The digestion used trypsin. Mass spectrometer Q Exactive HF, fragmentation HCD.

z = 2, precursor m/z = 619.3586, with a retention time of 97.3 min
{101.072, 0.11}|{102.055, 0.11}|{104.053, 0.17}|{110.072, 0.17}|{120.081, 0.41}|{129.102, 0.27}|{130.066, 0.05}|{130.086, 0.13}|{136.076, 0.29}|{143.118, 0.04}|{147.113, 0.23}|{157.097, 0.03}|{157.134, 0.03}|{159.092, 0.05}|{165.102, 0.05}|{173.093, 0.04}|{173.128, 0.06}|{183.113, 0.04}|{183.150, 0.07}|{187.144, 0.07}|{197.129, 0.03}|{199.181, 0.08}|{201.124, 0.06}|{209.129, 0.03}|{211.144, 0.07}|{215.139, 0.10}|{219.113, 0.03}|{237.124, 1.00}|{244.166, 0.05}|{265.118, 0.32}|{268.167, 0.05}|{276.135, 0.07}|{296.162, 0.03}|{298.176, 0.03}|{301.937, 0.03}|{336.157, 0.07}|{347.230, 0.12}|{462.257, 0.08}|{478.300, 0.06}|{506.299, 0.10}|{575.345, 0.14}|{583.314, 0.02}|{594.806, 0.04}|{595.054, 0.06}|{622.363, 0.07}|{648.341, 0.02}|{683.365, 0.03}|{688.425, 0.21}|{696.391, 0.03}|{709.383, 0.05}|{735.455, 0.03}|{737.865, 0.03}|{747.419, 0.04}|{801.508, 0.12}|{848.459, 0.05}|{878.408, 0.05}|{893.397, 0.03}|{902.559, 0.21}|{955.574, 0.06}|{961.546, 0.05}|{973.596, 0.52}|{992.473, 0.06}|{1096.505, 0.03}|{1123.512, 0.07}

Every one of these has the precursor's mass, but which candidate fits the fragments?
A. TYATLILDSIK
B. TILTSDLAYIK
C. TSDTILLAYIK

TYATLILDSIK, option A. b and y ions matched to peaks: 10 for A, 2 for B and 1 for C.

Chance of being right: 99%
Assigned peaks: 129.10 = y1-H2O, 130.09 = y1-NH3, 136.08 = Y immonium, 147.11 = y1, 173.09 = internal AT, 173.13 = internal SI-CO, 183.11 = internal SI-H2O, 187.14 = internal TL-CO, 197.13 = internal TL-H2O, 201.12 = internal SI, 215.14 = internal TL, 237.12 = a2, 265.12 = b2, 336.16 = b3, 347.23 = y3, 462.26 = y4, 478.30 = y9-H2O 2+, 575.35 = y5, 688.43 = y6, 801.51 = y7, 902.56 = y8, 973.60 = y9